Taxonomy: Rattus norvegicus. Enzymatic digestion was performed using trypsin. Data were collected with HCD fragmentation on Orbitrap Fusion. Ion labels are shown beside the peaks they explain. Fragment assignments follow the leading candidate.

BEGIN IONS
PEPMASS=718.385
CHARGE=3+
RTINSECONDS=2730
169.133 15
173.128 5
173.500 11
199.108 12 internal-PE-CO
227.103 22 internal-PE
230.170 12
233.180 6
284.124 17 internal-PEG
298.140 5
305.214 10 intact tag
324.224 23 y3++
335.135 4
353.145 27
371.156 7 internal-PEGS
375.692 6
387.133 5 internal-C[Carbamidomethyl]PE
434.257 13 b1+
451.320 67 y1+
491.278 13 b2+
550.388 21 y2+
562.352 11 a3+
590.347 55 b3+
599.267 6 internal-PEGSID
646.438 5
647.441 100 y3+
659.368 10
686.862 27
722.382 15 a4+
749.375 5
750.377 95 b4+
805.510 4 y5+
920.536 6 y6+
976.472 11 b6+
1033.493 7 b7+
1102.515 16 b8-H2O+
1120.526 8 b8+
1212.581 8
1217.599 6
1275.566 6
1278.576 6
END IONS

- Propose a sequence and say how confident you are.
    [TMTpro]-EGVC[Carbamidomethyl]PEGSIDSAPVK[TMTpro]: secure